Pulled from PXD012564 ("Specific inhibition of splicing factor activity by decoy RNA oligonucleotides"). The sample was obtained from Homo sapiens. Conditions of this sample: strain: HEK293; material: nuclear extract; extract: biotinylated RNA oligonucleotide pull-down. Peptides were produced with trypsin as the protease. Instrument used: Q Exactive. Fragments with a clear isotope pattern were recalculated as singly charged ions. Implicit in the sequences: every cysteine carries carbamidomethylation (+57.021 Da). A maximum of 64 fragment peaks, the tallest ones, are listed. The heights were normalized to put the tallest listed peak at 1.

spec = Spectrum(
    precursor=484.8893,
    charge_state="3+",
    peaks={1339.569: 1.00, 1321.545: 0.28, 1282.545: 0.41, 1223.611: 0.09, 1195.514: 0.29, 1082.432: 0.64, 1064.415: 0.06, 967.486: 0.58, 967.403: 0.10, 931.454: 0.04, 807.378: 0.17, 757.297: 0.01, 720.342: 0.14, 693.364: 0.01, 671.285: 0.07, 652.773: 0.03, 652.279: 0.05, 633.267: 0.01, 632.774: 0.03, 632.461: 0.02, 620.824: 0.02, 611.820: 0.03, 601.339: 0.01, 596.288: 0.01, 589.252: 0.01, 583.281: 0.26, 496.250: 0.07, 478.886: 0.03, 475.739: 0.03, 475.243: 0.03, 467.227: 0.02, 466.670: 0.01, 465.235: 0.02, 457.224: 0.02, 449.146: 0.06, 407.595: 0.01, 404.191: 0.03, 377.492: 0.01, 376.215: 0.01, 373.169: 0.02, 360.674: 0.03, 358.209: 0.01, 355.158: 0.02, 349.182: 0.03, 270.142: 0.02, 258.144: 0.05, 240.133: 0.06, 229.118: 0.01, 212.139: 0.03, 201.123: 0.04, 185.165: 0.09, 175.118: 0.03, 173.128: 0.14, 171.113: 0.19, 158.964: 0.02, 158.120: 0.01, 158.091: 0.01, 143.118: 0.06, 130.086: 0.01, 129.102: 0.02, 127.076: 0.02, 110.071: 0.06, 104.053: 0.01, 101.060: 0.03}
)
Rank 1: LGSLDCSHSFSSR - firm, 99%
Modifications: only the fixed ones | Chemical formula: C59H93N19O22S | Calculated monoisotopic mass: 1451.6463 Da | Precursor mass error: -0.2 ppm | Bonds covered: 11 of 12 | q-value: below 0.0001 | Taxon: Homo sapiens | Precursor neutral mass: 1451.646 Da | Residues the ladder does not order: none
Ion assignments: 110.071 is imm. H | 143.118 is a2 | 158.091 is y1-17 | 171.113 is b2 | 173.128 is int. SL-28 | 175.118 is y1 | 201.123 is int. SL | 229.118 is int. LD | 240.133 is b3-18 | 258.144 is b3 | 349.182 is y3 | 360.674 is y6^2+ | 373.169 is int. GSLD | 404.191 is y7^2+ | 478.886 is prec-18^3+ | 496.250 is y4 | 583.281 is y5 | 589.252 is y10-18^2+ | 632.774 is y11-18^2+ | 633.267 is y11-17^2+ | 720.342 is y6 | 807.378 is y7 | 967.403 is y8 | 1064.415 is y9-18 | 1082.432 is y9 | 1195.514 is y10 | 1282.545 is y11 | 1321.545 is y12-18 | 1339.569 is y12